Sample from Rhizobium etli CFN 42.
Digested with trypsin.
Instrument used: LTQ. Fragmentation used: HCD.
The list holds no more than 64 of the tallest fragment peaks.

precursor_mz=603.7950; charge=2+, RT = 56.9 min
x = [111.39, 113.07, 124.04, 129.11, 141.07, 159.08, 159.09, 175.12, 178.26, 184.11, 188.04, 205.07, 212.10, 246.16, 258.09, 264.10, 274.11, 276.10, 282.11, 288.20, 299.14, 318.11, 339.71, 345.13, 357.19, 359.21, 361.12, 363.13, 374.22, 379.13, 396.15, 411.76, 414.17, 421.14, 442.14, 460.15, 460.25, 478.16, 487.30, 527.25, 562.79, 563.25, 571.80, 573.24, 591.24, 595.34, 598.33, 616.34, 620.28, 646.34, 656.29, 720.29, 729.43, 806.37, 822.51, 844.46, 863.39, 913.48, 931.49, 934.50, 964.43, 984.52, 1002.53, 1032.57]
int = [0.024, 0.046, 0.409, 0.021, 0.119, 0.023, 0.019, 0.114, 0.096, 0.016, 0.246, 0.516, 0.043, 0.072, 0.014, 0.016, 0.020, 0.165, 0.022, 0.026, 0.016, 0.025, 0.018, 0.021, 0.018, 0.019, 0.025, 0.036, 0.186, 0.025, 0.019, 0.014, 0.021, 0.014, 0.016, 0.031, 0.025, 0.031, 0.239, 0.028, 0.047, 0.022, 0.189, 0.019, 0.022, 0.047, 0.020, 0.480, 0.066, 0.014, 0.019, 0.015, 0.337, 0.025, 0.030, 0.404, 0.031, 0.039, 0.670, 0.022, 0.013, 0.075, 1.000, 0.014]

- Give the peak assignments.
  175.12 [y1]; 246.16 [y2]; 374.22 [y3]; 487.30 [y4]; 616.34 [y5]; 729.43 [y6]; 844.46 [y7]; 931.49 [y8]; 1002.53 [y9]; 205.07 [b2]; 276.10 [b3]; 363.13 [b4]; 478.16 [b5]; 591.24 [b6]; 720.29 [b7]; 357.19 [y3-NH3]; 598.33 [y5-H2O]; 913.48 [y8-H2O]; 984.52 [y9-H2O]; 141.07 [b2-CH4SO]; 212.10 [b3-CH4SO]; 258.09 [b3-H2O]; 299.14 [b4-CH4SO]; 345.13 [b4-H2O]; 460.15 [b5-H2O]; 527.25 [b6-CH4SO]; 573.24 [b6-H2O]; 656.29 [b7-CH4SO]; 563.25 [a6]; 571.80 [precursor-CH4SO 2+]; 159.08 [int. AS]; 274.11 [int. ASD]; 421.14 [int. M[Oxidation]ASD]

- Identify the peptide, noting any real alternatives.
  {"GM[Oxidation]ASDIEIQAR": "99%"}

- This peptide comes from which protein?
  ATP-dependent Clp protease proteolytic subunit 3 (clpP3, Q2K5Q0), residues 129 to 139.

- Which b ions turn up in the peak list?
  b2, b3, b4, b5, b6 and b7.